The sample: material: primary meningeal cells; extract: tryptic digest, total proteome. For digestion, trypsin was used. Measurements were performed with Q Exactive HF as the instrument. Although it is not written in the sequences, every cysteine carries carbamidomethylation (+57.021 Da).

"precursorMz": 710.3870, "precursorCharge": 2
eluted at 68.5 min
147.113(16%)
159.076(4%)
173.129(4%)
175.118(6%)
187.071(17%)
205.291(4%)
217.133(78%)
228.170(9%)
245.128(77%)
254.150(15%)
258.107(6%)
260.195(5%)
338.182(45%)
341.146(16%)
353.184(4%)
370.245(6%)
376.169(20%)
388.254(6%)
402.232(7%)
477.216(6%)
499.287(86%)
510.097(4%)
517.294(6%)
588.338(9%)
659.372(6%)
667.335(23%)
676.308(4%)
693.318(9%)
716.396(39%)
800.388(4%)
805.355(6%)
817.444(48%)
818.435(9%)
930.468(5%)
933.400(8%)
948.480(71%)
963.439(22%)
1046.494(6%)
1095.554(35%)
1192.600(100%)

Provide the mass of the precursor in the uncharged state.
(m/z − 1.00728) × 2 = 1418.759 Da.

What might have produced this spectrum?
1. VKPFMTGAAEQIK 99%

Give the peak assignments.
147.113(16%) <y1+>
159.076(4%) <internal TG>
173.129(4%) <unassigned>
175.118(6%) <unassigned>
187.071(17%) <unassigned>
205.291(4%) <unassigned>
217.133(78%) <internal PF-CO>
228.170(9%) <b2+>
245.128(77%) <internal PF>
254.150(15%) <unassigned>
258.107(6%) <internal EQ>
260.195(5%) <y2+>
338.182(45%) <unassigned>
341.146(16%) <unassigned>
353.184(4%) <unassigned>
370.245(6%) <y3-H2O+>
376.169(20%) <internal PFM>
388.254(6%) <y3+>
402.232(7%) <unassigned>
477.216(6%) <internal PFMT>
499.287(86%) <y4-H2O+>
510.097(4%) <unassigned>
517.294(6%) <y4+>
588.338(9%) <y5+>
659.372(6%) <y6+>
667.335(23%) <unassigned>
676.308(4%) <unassigned>
693.318(9%) <unassigned>
716.396(39%) <y7+>
800.388(4%) <unassigned>
805.355(6%) <unassigned>
817.444(48%) <y8+>
818.435(9%) <unassigned>
930.468(5%) <y9-H2O+>
933.400(8%) <unassigned>
948.480(71%) <y9+>
963.439(22%) <unassigned>
1046.494(6%) <unassigned>
1095.554(35%) <y10+>
1192.600(100%) <y11+>

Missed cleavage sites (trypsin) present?
No site was missed.